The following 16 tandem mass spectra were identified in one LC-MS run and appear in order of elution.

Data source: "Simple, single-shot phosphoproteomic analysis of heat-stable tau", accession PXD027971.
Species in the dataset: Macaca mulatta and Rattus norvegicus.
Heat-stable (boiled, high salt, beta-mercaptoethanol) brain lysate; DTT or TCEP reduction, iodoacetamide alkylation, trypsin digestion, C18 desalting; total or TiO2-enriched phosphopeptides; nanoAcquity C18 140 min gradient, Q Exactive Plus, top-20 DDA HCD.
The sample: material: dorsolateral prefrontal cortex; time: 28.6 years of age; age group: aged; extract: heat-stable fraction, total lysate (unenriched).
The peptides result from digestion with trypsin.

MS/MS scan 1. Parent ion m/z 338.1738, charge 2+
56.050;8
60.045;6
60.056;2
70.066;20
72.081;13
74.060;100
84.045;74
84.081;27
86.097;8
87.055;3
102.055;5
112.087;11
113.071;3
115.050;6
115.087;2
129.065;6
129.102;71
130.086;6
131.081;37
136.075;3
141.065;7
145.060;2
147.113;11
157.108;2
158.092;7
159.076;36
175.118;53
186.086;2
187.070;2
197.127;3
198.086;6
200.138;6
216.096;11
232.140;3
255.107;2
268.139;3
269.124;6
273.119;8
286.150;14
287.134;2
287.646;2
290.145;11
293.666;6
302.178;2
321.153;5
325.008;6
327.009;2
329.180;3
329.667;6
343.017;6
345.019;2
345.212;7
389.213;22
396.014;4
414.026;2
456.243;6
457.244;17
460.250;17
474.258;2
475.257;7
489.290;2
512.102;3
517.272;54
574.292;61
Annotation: 175.118: y1 +R, 290.145: y2 +D, 389.213: y3 +V, 460.250: y4 +A, 517.272: y5 +G, 574.292: y6 +G, 287.646: y6^2, 159.076: b2 +TG, 216.096: b3 +G, 287.134: b4 +A, 157.108: y1-H2O, 158.092: y1-NH3, 273.119: y2-NH3, 141.065: b2-H2O, 198.086: b3-H2O, 269.124: b4-H2O, 74.060: a1, 131.081: a2, 87.055: internal GG-CO, 115.050: internal GG, 129.065: internal GA, 186.086: internal GGA, 72.081: immonium V, 112.087: immonium R-NH3
Best candidate: TGGAVDR
Confidence in the match: confident, 99%
Calculated mass: 674.3348 Da | Error: -2.5 ppm | Order taken from the database: none

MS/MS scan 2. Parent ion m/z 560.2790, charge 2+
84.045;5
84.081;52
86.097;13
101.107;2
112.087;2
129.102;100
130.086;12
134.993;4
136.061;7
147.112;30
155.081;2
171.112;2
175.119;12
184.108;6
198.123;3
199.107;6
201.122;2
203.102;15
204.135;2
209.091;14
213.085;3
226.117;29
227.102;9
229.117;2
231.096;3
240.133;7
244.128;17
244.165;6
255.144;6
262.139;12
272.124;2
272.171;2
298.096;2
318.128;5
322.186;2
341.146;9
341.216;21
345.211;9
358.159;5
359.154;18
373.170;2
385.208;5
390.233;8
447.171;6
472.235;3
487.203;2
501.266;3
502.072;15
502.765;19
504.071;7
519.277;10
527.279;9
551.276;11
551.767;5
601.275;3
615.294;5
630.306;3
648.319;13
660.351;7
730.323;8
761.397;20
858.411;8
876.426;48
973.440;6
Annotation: 147.112: y1 +K, 262.139: y2 +D, 390.233: y3 +K, 519.277: y4 +E, 648.319: y5 +E, 761.397: y6 +L, 876.426: y7 +D, 502.765: y8^2 +K, 244.128: b2 +DK, 359.154: b3 +D, 472.235: b4 +L, 601.275: b5 +E, 730.323: b6 +E, 858.411: b7 +K, 973.440: b8 +D, 129.102: y1-H2O, 130.086: y1-NH3, 501.266: y4-H2O, 630.306: y5-H2O, 226.117: b2-H2O, 227.102: b2-NH3, 341.146: b3-H2O, 551.276: parent-H2O^2, 551.767: parent-NH3^2, 201.122: internal DL-CO, 229.117: internal DL, 358.159: internal DLE, 373.170: internal EKD, 487.203: internal DLEE, 84.045: immonium E-H2O, 84.081: immonium K-NH3, 86.097: immonium L/I, 101.107: immonium K
Best candidate: DKDLEEKDK
Confidence in the match: confident, 99%
Calculated mass: 1118.5455 Da | Error: -1.9 ppm | Order taken from the database: none

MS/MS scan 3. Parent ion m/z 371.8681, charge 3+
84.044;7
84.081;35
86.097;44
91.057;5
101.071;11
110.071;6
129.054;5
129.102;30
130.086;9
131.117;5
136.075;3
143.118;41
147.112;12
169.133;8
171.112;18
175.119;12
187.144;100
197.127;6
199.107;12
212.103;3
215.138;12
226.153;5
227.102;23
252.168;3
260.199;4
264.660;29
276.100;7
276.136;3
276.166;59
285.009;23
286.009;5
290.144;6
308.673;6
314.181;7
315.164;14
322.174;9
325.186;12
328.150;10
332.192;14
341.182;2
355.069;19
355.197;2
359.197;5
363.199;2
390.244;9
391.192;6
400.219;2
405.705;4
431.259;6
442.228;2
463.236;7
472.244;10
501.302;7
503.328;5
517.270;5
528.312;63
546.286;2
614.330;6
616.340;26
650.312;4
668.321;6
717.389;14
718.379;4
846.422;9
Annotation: 175.119: y1 +R, 276.166: y2 +T, 391.192: y3 +D, 616.340: y5 +PK, 308.673: y5^2, 717.389: y6 +T, 359.197: y6^2, 846.422: y7 +E, 472.244: y8^2 +P, 315.164: y8^3, 171.112: b2 +VA, 463.236: y8-H2O^2, 143.118: a2, 328.150: internal PET, 341.182: internal PKD, 442.228: internal TPKD, 668.321: internal PETPKD, 84.044: immonium E-H2O, 84.081: immonium K-NH3
Best candidate: VAPETPKDTR
Confidence in the match: confident, 99%
Calculated mass: 1112.5826 Da | Error: -0.1 ppm | Order taken from the database: V1-A2, P6-K7

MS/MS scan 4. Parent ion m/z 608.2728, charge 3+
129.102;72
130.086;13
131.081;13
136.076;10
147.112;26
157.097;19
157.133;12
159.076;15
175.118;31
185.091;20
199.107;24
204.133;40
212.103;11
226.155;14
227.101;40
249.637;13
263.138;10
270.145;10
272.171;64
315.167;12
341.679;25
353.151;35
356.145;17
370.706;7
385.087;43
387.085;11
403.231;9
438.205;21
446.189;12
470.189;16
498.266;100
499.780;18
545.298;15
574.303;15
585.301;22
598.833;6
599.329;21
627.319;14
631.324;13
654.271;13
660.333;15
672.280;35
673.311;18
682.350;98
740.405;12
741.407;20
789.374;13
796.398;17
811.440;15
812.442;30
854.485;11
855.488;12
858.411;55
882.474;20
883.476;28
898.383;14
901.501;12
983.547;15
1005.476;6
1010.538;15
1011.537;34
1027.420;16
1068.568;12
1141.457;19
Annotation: 175.118: y1 +R, 272.171: y2 +P, 498.266: y4 +PE, 249.637: y4^2, 585.301: y5 +S, 682.350: y6 +P, 341.679: y6^2, 796.398: y7 +N, 446.189: b4, 672.280: b6 +PE, 898.383: b8 +PE, 1027.420: b9 +E, 1141.457: b10 +N, 227.101: b2-NH3, 654.271: b6-H2O, 356.145: internal EPE, 470.189: internal PEEN
Best candidate: DKDSPEPEENPSPEPR
Confidence in the match: confident, 99%
Calculated mass: 1821.8017 Da | Error: -2.8 ppm | Order taken from the database: D1-S4, P5-E6, P7-E8, P13-E14
Probable co-eluting peptide: RAEVNGLAAQGK (2+, m/z 607.34): 147.112: y1, 204.133: y2, 403.231: y4, 627.319: b6, 740.405: b7, 811.440: b8, 882.474: b9, 1010.538: b10

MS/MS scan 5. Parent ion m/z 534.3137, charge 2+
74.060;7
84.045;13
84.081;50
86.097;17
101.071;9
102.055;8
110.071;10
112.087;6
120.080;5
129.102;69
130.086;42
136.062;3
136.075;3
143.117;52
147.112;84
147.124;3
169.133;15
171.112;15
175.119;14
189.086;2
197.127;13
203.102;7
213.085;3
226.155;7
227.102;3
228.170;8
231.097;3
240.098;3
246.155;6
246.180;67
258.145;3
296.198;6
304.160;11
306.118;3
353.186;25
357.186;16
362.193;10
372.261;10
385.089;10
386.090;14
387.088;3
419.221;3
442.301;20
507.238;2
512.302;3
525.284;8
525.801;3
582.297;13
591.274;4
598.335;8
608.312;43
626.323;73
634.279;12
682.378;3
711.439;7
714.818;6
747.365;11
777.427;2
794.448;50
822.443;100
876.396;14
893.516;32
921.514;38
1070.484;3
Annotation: 147.112: y1 +K, 246.180: y2 +V, 442.301: y4 +PV, 711.439: y7 +PAT, 357.186: b3 +RAE, 626.323: b6 +PAT, 362.193: b7^2 +P, 822.443: b8 +V, 921.514: b9 +V, 129.102: y1-H2O, 130.086: y1-NH3, 228.170: y2-H2O, 608.312: b6-H2O, 353.186: b7-H2O^2, 794.448: a8, 893.516: a9, 525.801: parent-NH3^2, 169.133: internal PV-CO, 197.127: internal PV, 227.102: internal EP, 296.198: internal PVV, 74.060: immonium T, 84.045: immonium E-H2O, 84.081: immonium K-NH3, 102.055: immonium E, 112.087: immonium R-NH3
Best candidate: RAEPATPVVK
Confidence in the match: confident, 99%
Calculated mass: 1066.6135 Da | Error: -0.6 ppm | Order taken from the database: R1-E3, P4-T6

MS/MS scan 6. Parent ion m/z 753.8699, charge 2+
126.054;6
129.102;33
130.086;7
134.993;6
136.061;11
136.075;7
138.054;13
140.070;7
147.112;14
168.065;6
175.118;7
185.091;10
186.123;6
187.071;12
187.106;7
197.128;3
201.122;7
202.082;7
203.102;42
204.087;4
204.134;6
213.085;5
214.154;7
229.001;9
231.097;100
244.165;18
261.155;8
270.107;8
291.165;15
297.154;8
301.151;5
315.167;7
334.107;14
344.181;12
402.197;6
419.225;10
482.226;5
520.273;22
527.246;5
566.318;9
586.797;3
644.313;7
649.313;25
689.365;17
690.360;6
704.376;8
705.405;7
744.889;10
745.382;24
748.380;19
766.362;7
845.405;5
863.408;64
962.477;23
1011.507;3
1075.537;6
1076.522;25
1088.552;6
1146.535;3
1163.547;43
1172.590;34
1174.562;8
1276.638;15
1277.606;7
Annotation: 147.112: y1 +K, 204.134: y2 +G, 291.165: y3 +S, 419.225: y4 +Q, 520.273: y5 +T, 649.313: y6 +E, 748.380: y7 +V, 863.408: y8 +D, 962.477: y9 +V, 1076.522: y10 +N, 1163.547: y11 +S, 1276.638: y12 +I, 231.097: b2 +TE, 344.181: b3 +I, 129.102: y1-H2O, 130.086: y1-NH3, 186.123: y2-H2O, 187.106: y2-NH3, 402.197: y4-NH3, 845.405: y8-H2O, 213.085: b2-H2O, 527.246: b5-H2O, 203.102: a2, 201.122: internal IS, 202.082: internal SN, 297.154: internal ISN-H2O, 301.151: internal SNV, 315.167: internal ISN
Best candidate: TEISNVDVETQSGK
Confidence in the match: confident, 99%
Calculated mass: 1505.7209 Da | Error: +2.9 ppm | Order taken from the database: T1-E2

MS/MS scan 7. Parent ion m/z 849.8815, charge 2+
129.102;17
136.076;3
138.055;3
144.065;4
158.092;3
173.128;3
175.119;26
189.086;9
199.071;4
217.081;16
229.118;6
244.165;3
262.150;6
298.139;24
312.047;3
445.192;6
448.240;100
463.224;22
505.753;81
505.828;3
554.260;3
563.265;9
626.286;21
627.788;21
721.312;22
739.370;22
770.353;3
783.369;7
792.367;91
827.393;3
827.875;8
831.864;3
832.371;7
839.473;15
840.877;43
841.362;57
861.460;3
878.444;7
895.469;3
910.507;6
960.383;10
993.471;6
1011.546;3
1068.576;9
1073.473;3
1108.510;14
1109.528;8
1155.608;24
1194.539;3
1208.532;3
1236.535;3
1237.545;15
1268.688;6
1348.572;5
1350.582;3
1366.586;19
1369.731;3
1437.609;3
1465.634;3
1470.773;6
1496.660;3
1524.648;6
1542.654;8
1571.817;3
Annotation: 175.119: y1 +R, 262.150: y2 +S, 463.224: y5 +GGS, 626.286: y6 +Y, 739.370: y7 +I, 895.469: y8 +R, 448.240: y8^2, 505.753: y9^2 +D, 563.265: y10^2 +D, 627.788: y11^2 +E, 792.367: y14^2 +TVE, 217.081: b2 +DT, 445.192: b4 +VE, 960.383: b8, 1073.473: b9 +I, 1236.535: b10 +Y, 1350.582: b12 +GG, 1437.609: b13 +S, 1524.648: b14 +S, 158.092: y1-NH3, 878.444: y8-NH3, 993.471: y9-NH3, 1108.510: y10-NH3, 554.260: y10-H2O^2, 1237.545: y11-NH3, 1366.586: y12-NH3, 783.369: y14-H2O^2, 199.071: b2-H2O, 298.139: b3-H2O, 189.086: a2, 1208.532: a10, 840.877: parent-H2O^2, 841.362: parent-NH3^2, 229.118: internal VE, 136.076: immonium Y
Best candidate: DTVEEDDRIYGGSSR
Confidence in the match: confident, 99%
Calculated mass: 1697.7493 Da | Error: -0.5 ppm | Order taken from the database: V3-E4

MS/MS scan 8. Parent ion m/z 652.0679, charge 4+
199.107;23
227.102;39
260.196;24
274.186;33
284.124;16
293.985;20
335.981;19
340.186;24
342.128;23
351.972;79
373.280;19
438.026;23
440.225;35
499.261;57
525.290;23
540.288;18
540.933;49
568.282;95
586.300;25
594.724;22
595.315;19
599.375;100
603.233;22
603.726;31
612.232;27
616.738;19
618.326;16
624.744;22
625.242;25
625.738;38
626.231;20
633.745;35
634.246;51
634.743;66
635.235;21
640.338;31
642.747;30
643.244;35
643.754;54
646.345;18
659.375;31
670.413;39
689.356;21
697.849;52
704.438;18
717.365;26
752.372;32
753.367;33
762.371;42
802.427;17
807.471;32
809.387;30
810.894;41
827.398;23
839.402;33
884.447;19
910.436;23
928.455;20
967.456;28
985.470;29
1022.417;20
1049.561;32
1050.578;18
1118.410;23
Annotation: 260.196: y2 +LK, 373.280: y3 +L, 599.375: y5 +PE, 670.413: y6 +A, 807.471: y7 +H, 1049.561: y10 +GGQ, 525.290: y10^2, 640.338: y12^2 +TE, 697.849: y13^2 +D, 762.371: y14^2 +E, 810.894: y15^2 +P, 540.933: y15^3, 839.402: y16^2 +G, 586.300: b5, 827.398: b8 +PSG, 928.455: b9 +T, 985.470: b10 +G, 284.124: b3-H2O, 440.225: b4-H2O, 568.282: b5-H2O, 752.372: b7-H2O, 809.387: b8-H2O, 910.436: b9-H2O, 967.456: b10-H2O, 199.107: internal PE-CO, 227.102: internal PE, 340.186: internal PEL, 342.128: internal PED
Best candidate: EATRQPSGTGPEDTEGGQHAPELLK
Confidence in the match: confident, 99%
Calculated mass: 2604.2416 Da | Error: +0.3 ppm | Order taken from the database: E1-Q5, P6-G8, T14-E15, G16-Q18, P21-E22, L24-K25

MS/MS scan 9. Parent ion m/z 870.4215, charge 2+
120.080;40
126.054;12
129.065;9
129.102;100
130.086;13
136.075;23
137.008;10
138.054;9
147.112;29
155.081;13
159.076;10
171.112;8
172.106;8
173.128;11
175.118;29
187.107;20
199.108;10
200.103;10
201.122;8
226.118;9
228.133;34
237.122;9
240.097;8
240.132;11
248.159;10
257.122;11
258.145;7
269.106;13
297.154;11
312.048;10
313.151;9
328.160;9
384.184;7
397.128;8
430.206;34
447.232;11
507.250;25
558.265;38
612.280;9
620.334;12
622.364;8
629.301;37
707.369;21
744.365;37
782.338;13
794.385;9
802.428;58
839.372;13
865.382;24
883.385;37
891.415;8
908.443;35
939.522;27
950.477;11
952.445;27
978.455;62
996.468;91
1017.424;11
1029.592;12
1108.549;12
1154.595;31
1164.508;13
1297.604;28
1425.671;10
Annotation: 187.107: y2 +AP, 744.365: y7, 159.076: b2 +SA, 782.338: b8, 883.385: b9 +T, 996.468: b10 +I, 1297.604: b13 +PGF, 1425.671: b14 +Q, 297.154: y3-H2O, 313.151: b4-H2O, 384.184: b5-H2O, 865.382: b9-H2O, 978.455: b10-H2O, 328.160: internal QQA, 430.206: internal PGFQ, 558.265: internal PGFQQ, 629.301: internal PGFQQA, 120.080: immonium F
Best candidate: SAATAENHTIPGFQQAP
Confidence in the match: probable, 90%
Calculated mass: 1738.8275 Da | Error: +0.6 ppm | Order taken from the database: S1-A2, A3-H8, P11-F13, A16-P17

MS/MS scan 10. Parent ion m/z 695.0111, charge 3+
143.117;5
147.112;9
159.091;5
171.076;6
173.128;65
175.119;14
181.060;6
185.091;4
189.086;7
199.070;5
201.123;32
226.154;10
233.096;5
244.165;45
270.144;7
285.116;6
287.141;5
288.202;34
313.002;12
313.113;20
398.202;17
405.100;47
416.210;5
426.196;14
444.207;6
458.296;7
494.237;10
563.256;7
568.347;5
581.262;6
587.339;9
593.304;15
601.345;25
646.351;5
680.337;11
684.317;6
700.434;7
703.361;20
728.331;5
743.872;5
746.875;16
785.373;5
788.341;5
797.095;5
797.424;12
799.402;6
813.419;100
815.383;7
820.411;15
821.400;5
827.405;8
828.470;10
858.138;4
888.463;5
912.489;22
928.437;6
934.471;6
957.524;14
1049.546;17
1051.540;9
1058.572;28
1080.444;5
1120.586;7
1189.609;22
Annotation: 175.119: y1 +R, 601.345: y6, 813.419: y8 +PD, 912.489: y9 +V, 1049.546: y10 +H, 1120.586: y11 +A, 703.361: y14^2 +PST, 746.875: y15^2 +S, 820.411: y16^2 +F, 444.207: b5, 199.070: b2-H2O, 313.113: b4-H2O, 426.196: b5-H2O, 189.086: a2, 416.210: a5, 494.237: internal PSTAH, 593.304: internal PSTAHV
Best candidate: ESGGLFSPSTAHVPDGALGQR
Confidence in the match: probable, 90%
Calculated mass: 2082.0130 Da | Error: -0.7 ppm | Order taken from the database: E1-L5, P8-T10, P14-D15, G16-Q20
Probable co-eluting peptide: SIMTEQLETIPK (2+, m/z 695.37): 147.112: y1, 201.123: b2, 244.165: y2, 458.296: y4, 587.339: y5, 957.524: y8, 1058.572: y9, 1189.609: y10

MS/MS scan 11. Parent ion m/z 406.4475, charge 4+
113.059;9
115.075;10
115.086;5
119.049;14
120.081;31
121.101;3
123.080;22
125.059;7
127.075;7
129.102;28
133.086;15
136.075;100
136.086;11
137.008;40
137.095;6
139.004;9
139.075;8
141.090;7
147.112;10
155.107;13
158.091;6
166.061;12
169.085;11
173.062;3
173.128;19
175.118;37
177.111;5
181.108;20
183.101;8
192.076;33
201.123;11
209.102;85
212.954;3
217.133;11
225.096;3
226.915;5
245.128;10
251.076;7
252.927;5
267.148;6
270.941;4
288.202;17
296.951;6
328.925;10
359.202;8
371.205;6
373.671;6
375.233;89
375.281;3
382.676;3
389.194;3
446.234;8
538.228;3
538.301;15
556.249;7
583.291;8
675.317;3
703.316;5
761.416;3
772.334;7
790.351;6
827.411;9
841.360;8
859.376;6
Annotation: 175.118: y1 +R, 288.202: y2 +I, 375.233: y3 +S, 538.301: y4 +Y, 209.102: b2 +AH, 382.676: b7^2, 158.091: y1-NH3, 373.671: b7-H2O^2, 181.108: a2, 173.128: internal SI-CO, 201.123: internal SI, 217.133: internal PF-CO, 225.096: internal SH, 245.128: internal PF, 556.249: internal PFSHS, 703.316: internal PFSHSF, 120.081: immonium F, 136.075: immonium Y
Best candidate: AHPFSHSFSSYSIR
Confidence in the match: probable, 90%
Calculated mass: 1621.7637 Da | Error: -1.8 ppm | Order taken from the database: A1-H2, P3-S7, F8-S10

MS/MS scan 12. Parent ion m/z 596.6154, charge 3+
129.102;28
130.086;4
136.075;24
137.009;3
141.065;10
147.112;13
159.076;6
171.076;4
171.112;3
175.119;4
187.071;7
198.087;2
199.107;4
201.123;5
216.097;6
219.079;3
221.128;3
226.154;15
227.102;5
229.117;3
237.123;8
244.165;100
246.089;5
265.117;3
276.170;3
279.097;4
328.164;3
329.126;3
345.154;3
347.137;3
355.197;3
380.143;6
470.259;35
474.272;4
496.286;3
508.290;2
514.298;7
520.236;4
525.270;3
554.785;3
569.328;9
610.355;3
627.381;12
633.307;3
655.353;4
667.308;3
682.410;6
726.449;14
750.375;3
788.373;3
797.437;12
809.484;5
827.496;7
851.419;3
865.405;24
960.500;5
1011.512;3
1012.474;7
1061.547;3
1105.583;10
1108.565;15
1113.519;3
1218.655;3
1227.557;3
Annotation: 147.112: y1 +K, 244.165: y2 +P, 1011.512: y8, 1108.565: y9 +P, 554.785: y9^2, 187.071: b2 +AD, 129.102: y1-H2O, 130.086: y1-NH3, 226.154: y2-H2O, 159.076: a2, 329.126: internal MNT-H2O, 347.137: internal MNT, 474.272: internal PTFK, 520.236: internal KFED, 750.375: internal PTFKFE
Best candidate: ADMNTFPTFKFEDPK
Confidence in the match: probable, 90%
Calculated mass: 1786.8236 Da | Error: +0.4 ppm | Order taken from the database: A1-D2, M3-F6, T8-D13
Probable co-eluting peptide: KGINTLVTYDLVPEPK (3+, m/z 596.34): 470.259: y4, 514.298: b5, 569.328: y5, 627.381: b6, 682.410: y6, 726.449: b7, 797.437: y7, 827.496: b8, 960.500: y8, 1061.547: y9, 1105.583: b10

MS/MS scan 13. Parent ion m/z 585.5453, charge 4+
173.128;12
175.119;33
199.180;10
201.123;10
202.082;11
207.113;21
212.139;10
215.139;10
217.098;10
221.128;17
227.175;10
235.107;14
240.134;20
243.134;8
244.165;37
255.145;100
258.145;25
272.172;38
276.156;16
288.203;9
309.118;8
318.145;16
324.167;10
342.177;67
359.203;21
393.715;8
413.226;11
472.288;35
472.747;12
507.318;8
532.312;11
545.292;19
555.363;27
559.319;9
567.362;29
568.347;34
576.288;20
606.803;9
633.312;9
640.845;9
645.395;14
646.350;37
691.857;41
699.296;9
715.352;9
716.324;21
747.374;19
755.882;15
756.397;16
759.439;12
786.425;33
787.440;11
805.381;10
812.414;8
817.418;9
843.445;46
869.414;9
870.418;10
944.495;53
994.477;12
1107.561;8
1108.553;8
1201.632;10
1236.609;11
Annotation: 276.156: y2 +EK, 606.803: y10^2, 691.857: y12^2 +GL, 755.882: y13^2 +Q, 812.414: y14^2 +L, 202.082: b2 +SN, 716.324: b6, 258.145: y2-H2O, 747.374: y13-NH3^2, 699.296: b6-NH3
Best candidate: SNEKEQLQGLNDRFAGYIEK
Confidence in the match: probable, 90%
Calculated mass: 2338.1553 Da | Error: -1.4 ppm | Order taken from the database: S1-N2, E3-Q6, G9-L10, N11-I18, E19-K20

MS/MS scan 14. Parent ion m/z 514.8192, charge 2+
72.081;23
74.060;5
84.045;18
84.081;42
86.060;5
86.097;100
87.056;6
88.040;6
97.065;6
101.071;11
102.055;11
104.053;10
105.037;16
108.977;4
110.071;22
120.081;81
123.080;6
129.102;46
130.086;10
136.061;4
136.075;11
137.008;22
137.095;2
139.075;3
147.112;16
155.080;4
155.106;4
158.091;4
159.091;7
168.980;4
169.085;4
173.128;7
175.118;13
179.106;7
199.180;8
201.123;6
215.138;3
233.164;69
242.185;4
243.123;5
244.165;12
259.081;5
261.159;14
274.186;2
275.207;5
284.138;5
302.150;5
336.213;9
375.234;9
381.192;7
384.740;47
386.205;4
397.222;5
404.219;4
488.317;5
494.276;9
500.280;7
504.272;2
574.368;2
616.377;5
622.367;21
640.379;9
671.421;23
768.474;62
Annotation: 147.112: y1 +K, 275.207: y2 +K, 574.368: y4 +WL, 671.421: y5 +P, 336.213: y5^2, 768.474: y6 +P, 384.740: y6^2, 261.159: b2 +FL, 129.102: y1-H2O, 130.086: y1-NH3, 233.164: a2, 242.185: internal LK, 284.138: internal PW, 381.192: internal PPW, 397.222: internal PWL, 494.276: internal LPPW, 622.367: internal PPWLK, 84.081: immonium K-NH3, 86.097: immonium L/I, 120.081: immonium F, 159.091: immonium W
Best candidate: FLPPWLKK
Confidence in the match: probable, 85%
Could also be: FIPPWLKK [unlikely, 10%]
Calculated mass: 1027.6219 Da | Error: +1.9 ppm | Order taken from the database: F1-L2, W5-L6

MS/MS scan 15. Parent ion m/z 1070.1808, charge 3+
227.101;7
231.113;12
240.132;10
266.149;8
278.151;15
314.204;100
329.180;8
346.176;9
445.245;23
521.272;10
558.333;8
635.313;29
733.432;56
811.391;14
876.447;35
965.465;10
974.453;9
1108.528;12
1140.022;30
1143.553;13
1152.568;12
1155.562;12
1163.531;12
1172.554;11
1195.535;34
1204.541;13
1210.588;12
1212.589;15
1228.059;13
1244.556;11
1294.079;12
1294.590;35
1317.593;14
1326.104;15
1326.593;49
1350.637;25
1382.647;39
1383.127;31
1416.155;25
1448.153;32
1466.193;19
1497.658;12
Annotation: 278.151: y2 +MK, 521.272: y4 +KD, 635.313: y5 +N, 876.447: y7 +QI, 1195.535: y10 +GM(+15.99)D, 1140.022: y19^2, 1326.104: y22^2 +DEQ, 1382.647: y23^2 +L, 1448.153: y24^2 +M, 1497.658: y25^2 +V, 314.204: b3 +TLV, 445.245: b4 +M, 558.333: b5 +L, 1244.556: b11, 1466.193: b25^2, 974.453: y8-NH3, 1317.593: y22-NH3^2, 1350.637: y23-CH4SO^2, 1416.155: y24-CH4SO^2, 231.113: internal VM
Best candidate: TLVMLDEQGEQLERIEEGM(+15.99)DQINKDMK
Confidence in the match: probable, 90%
Calculated mass: 3207.5098 Da | Error: +3.4 ppm | Order taken from the database: T1-L2, D6-Q8, G9-Q11, L12-E17, G18-D20, Q21-I22, K24-D25, M26-K27

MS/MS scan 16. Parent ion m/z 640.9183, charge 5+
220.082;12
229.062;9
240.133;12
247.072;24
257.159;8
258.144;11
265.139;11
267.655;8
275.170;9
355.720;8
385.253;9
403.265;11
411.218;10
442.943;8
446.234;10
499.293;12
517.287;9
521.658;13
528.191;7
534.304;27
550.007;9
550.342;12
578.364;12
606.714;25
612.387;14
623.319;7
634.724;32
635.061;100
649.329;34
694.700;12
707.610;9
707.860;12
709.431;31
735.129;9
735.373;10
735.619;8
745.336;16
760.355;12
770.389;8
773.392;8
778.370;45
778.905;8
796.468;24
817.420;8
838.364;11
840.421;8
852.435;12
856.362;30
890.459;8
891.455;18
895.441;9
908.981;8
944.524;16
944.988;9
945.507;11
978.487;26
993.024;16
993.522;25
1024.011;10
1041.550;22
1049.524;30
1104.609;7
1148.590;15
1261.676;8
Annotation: 275.170: y2 +QK, 403.265: y3 +K, 534.304: y4 +M, 267.655: y4^2, 649.329: y5 +D, 778.370: y6 +E, 891.455: y7 +L, 446.234: y7^2, 978.487: y8 +S, 1049.524: y9 +A, 1148.590: y10 +V, 1261.676: y11 +L, 778.905: y14^2 +GHT, 852.435: y15^2 +F, 908.981: y16^2 +L, 993.024: y18^2 +PA, 1041.550: y19^2 +P, 694.700: y19^3, 247.072: b2 +DM, 257.159: y2-H2O, 258.144: y2-NH3, 385.253: y3-H2O, 760.355: y6-H2O, 770.389: y14-NH3^2, 229.062: b2-H2O, 993.522: y18^2 isotope
Best candidate: DMQGTEEEKAPPALFGHTLVASLEDMKQK
Confidence in the match: confident, 99%
Calculated mass: 3199.5530 Da | Error: +0.7 ppm | Order taken from the database: D1-M2, Q3-A10, P12-A13, G16-T18, Q28-K29